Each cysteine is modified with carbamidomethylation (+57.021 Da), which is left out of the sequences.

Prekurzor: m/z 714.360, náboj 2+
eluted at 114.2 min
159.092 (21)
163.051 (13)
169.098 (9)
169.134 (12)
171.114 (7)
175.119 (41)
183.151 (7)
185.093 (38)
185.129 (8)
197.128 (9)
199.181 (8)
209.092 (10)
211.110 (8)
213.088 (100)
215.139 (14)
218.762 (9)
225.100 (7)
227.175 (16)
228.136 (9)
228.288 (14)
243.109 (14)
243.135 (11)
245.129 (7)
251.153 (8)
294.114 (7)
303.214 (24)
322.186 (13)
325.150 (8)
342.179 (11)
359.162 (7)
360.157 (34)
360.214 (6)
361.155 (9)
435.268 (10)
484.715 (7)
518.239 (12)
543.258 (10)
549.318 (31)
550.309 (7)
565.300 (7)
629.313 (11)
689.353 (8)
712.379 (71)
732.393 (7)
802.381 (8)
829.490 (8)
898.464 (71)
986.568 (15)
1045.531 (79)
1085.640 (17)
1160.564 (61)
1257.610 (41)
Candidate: GIPDFWYNIFR (high)
Theoretical neutral mass: 1426.7034 Da; Matched intensity: 64%; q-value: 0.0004; Protein: Nucleosome assembly protein (692892, A0A8R2DN66); Species: Bombyx mori
What each peak is: 175.12 is y1 +R; 322.19 is y2 +F; 435.27 is y3 +I; 549.32 is y4 +N; 712.38 is y5 +Y; 898.46 is y6 +W; 1045.53 is y7 +F; 1160.56 is y8 +D; 1257.61 is y9 +P; 629.31 is y9^2; 171.11 is b2 +GI; 185.09 is int. PD-28; 213.09 is int. PD; 228.14 is int. NI; 360.16 is int. PDF; 159.09 is imm(W)

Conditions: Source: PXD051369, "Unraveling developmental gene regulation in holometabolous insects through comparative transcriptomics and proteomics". Sample: Bombyx mori. Sample conditions: material: whole animal; time: egg, freshly laid (white); stage: egg. enzyme=trypsin. Precursors were fragmented using HCD; instrument: Orbitrap Exploris 480.